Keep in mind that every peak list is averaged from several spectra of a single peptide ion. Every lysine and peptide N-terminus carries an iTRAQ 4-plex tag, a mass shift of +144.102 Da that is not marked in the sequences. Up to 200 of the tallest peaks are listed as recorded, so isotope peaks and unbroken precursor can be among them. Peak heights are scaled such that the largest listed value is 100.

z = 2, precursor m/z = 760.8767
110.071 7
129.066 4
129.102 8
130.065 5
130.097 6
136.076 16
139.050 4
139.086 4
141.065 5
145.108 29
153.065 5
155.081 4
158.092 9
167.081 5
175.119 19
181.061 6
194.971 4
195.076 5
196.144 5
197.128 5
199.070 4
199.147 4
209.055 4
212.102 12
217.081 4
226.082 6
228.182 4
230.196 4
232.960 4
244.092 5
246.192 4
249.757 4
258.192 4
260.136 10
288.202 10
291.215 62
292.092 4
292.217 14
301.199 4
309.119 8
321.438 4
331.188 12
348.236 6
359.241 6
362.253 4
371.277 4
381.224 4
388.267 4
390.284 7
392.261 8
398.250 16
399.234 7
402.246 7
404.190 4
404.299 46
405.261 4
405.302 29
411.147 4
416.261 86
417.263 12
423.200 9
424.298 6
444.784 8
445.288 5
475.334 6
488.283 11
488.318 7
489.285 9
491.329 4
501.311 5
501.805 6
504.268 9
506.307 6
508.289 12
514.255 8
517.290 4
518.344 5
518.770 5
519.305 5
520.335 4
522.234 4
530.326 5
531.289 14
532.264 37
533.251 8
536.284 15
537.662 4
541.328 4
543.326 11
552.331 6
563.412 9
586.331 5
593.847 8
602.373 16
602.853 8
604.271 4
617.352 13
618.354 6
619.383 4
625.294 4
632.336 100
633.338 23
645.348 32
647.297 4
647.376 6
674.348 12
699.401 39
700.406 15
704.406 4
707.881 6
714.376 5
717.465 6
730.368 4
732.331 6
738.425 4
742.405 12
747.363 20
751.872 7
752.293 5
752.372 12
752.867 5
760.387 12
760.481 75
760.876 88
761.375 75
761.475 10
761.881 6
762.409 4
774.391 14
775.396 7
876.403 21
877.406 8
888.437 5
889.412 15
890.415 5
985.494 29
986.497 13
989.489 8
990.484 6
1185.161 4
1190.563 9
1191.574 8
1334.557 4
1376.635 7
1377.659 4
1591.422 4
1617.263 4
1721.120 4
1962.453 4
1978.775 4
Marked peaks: 145.108 [whole tag], 158.092 [y1-NH3], 175.119 [y1], 288.202 [y2], 331.188 [b1], 398.250 [y3-H2O], 399.234 [y3-NH3], 416.261 [y3], 417.263 [y3 iso1], 504.268 [a3], 514.255 [b3-H2O], 531.289 [y4], 532.264 [b3], 617.352 [a4], 618.354 [a4 iso1], 632.336 [y5], 633.338 [y5 iso1], 645.348 [b4], 747.363 [y6], 751.872 [parent-H2O 2+], 752.372 [parent-H2O 2+ iso1], 752.867 [parent-H2O 2+ iso2], 760.876 [parent 2+], 761.375 [parent 2+ iso1], 761.881 [parent 2+ iso2], 774.391 [b5], 775.396 [b5 iso1], 876.403 [y7], 877.406 [y7 iso1], 889.412 [b6], 890.415 [b6 iso1], 989.489 [y8], 990.484 [y8 iso1], 1190.563 [y10], 1191.574 [y10 iso1]
What it could be:
1. WSNLEDTDQIR: 99%
Modified residues: only the fixed ones | Calculated mass: 1519.7389 Da | Matched intensity: 44% | Order not fixed by the main ion series: S2-N3

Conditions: Species: Plasmodium falciparum. Fragmentation | HCD.